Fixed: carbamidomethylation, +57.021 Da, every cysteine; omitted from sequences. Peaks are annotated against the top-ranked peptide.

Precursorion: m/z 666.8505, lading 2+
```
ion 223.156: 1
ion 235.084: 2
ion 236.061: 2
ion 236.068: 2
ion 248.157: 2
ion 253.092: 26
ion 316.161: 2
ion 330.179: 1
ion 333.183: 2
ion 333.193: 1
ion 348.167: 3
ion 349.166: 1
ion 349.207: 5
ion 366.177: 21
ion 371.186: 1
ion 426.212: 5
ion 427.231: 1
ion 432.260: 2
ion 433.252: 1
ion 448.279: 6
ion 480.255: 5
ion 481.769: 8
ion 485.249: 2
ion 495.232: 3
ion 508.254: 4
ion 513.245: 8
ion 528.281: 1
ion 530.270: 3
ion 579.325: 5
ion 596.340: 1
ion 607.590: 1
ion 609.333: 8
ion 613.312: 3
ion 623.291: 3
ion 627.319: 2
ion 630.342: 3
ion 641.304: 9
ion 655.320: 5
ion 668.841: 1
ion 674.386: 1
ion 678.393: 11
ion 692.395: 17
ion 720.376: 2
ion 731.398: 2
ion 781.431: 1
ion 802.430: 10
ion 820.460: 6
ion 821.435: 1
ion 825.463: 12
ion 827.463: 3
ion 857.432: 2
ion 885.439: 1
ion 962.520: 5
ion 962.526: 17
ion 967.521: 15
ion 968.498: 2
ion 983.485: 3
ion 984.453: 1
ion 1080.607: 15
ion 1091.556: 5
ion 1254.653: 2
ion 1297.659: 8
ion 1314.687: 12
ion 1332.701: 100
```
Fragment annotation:
m/z 235.084: b2-H2O
m/z 248.157: y2
m/z 253.092: b2
m/z 348.167: b3-H2O
m/z 349.207: y3
m/z 366.177: b3
m/z 448.279: y4
m/z 485.249: a4
m/z 495.232: b4-H2O
m/z 513.245: b4
m/z 609.333: y10^2
m/z 613.312: a5
m/z 623.291: b5-H2O
m/z 641.304: b5
m/z 674.386: y6-H2O
m/z 692.395: y6
m/z 820.460: y7
m/z 967.521: y8
m/z 1080.607: y9
m/z 1332.701: precursor
Best hit: DHLFQPFVTTK
Conf.: 99%
Mods: none | Formula: C63H93N15O17 | Calculated mass: 1331.6874 Da | Explained intensity: 61% | Protein: histidine kinase (CCNA_01814, A0A0H3C7H1) | Protein positions: 313-323 | Order not fixed by the main ion series: P6-F7, T10-K11
Apparently also in the isolation window: AGIEHFVFVTGR, 2+, precursor 666.86. Ions: b5 508.254, y5 579.325, b6 655.320, y6 678.393, y7 825.463, y8 962.520, y9 1091.556

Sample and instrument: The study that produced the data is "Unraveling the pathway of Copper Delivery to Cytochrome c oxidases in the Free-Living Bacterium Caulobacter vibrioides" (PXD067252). Organism: Caulobacter vibrioides NA1000. The sample: strain: NA1000; material: whole cells. Protease for the digest: trypsin. Data acquired on timsTOF Pro.